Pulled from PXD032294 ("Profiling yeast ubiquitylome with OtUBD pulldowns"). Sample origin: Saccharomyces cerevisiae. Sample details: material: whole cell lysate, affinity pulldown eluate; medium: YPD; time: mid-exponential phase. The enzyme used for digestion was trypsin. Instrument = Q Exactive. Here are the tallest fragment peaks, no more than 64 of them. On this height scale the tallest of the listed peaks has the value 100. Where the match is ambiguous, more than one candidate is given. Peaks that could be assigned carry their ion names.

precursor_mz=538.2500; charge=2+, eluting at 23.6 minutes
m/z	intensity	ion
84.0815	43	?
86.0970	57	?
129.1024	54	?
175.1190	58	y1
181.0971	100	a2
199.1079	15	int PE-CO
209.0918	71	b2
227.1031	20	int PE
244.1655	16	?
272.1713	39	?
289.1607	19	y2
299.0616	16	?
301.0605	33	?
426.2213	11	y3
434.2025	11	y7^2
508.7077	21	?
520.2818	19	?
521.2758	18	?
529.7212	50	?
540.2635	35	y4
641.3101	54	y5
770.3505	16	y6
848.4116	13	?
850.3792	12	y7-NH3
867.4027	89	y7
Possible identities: {"(pyro)-QPPETNHNR": 0.99}
Mods: cyclisation to pyroglutamate on the N-terminus
Chemical formula: C44H66N16O16
Share of listed intensity explained: 57%
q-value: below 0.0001
Protein: Probable phosphatase PSR2 (PSR2, Q07949)
Location: 22-30